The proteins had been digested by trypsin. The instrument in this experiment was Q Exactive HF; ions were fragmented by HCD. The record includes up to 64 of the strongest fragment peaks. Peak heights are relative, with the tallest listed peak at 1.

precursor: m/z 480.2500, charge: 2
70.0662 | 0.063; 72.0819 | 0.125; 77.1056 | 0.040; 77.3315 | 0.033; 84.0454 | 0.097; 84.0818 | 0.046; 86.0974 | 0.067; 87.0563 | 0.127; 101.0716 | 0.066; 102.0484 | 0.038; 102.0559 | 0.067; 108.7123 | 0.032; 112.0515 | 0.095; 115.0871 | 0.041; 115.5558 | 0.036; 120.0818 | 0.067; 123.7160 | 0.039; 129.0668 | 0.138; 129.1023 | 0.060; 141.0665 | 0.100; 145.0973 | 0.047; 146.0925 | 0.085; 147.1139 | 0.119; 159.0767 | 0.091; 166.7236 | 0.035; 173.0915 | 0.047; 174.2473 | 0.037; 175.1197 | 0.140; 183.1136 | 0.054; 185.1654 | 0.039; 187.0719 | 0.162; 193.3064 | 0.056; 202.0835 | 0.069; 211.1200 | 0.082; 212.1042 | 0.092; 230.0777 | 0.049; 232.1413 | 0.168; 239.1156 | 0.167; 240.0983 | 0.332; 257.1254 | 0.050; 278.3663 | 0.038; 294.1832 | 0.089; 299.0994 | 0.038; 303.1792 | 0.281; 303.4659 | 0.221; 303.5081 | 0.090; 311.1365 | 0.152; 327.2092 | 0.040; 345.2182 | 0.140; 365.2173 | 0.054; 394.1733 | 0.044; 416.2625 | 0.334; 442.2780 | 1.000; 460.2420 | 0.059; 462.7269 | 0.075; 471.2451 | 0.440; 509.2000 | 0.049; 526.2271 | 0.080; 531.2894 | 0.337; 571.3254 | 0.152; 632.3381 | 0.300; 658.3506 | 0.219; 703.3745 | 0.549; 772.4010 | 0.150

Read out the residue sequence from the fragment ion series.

For precursor m/z 480.2500 and charge 2+: neutral mass 958.485 Da.

The y-ion series, read from the C-terminus, with a start of 19.018 (water plus a proton):
y1 175.1197: +156.1019 = R
y2 232.1413: +57.0216 = G
y3 303.1792: +71.0379 = A
y4 416.2625: +113.0833 = L/I
y5 531.2894: +115.0269 = D
y6 632.3381: +101.0487 = T
y7 703.3745: +71.0364 = A
Going from the last y ion to the whole peptide (MH+): 256.12 = maybe Q + Q

Putting the steps together: <gap 256.12>ATDLAGR. This is not a full sequence. L = Leu or Ile.

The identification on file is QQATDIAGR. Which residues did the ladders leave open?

Gap 256.12 -> QQ (256.117)
Total: 958.483 Da calculated, 958.485 Da from the precursor.

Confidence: 99%
Marked peaks: 703.3745 -> y_7, 471.2451 -> p-H2O^2, 531.2894 -> y_5, 416.2625 -> y_4, 240.0983 -> b_2-NH3, 632.3381 -> y_6, 303.1792 -> y_3, 232.1413 -> y_2, 239.1156 -> b_2-H2O, 311.1365 -> b_3-NH3, 175.1197 -> y_1, 129.0668 -> AG internal, 84.0454 -> imm. Q-NH3, 526.2271 -> b_5-H2O, 86.0974 -> imm. L/I, 101.0716 -> a_1, 257.1254 -> b_2, 173.0915 -> AT internal, 145.0973 -> AT-CO internal
Probable co-eluting peptide: ADNSEPLGR, 2+, precursor 479.73. Ions: 187.0719 -> b_2, 442.2780 -> y_4, 571.3254 -> y_5, 658.3506 -> y_6, 772.4010 -> y_7